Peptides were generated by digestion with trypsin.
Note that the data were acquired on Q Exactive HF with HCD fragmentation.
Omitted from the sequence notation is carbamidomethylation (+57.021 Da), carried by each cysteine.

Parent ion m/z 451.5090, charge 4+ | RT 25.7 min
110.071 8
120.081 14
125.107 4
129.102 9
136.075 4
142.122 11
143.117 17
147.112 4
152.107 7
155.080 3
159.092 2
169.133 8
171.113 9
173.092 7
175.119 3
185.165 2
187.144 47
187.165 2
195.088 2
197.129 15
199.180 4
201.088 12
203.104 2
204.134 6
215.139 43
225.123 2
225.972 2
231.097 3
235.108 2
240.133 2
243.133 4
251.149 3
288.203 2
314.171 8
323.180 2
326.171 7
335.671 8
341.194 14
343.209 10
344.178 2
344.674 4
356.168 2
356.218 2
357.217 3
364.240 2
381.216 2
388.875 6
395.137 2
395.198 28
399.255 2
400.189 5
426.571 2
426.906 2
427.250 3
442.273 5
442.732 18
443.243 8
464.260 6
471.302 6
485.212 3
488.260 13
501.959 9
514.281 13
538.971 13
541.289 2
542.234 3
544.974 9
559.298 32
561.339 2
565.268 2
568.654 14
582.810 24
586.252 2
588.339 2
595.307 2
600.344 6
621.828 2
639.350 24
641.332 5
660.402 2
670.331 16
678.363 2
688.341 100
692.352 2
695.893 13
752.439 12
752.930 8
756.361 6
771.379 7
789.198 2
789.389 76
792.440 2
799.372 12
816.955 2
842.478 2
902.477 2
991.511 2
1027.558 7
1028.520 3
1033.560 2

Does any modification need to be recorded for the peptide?
No, none to report.

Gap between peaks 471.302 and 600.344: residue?
The spacing of 129.042 matches glutamate (E), whose residue mass is 129.043.

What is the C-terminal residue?
It is arginine (R).

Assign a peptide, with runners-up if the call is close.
{"VAELILHGQELEKPAR": "confident, 99%"}

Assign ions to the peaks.
  175.119 y1
  343.209 y3
  471.302 y4
  600.344 y5
  357.217 y6^2+
  842.478 y7
  1027.558 y9
  514.281 y9^2+
  582.810 y10^2+
  388.875 y10^3+
  639.350 y11^2+
  426.571 y11^3+
  695.893 y12^2+
  464.260 y12^3+
  752.439 y13^2+
  501.959 y13^3+
  816.955 y14^2+
  544.974 y14^3+
  568.654 y15^3+
  171.113 b2
  143.117 a2
  314.171 int AEL
  356.218 int ELI
  110.071 imm(H)
  426.906 y11^3+ 13C

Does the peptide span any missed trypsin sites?
None were missed.

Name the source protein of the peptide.
Family with sequence similarity 114 member A1 (FAM114A1, A0A8D3AGG7), residues 505 to 520 (not unique: other genes encoding it, 1).

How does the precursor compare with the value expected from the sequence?
Using the theoretical m/z of 451.5085, one obtains an error of +1.0 ppm.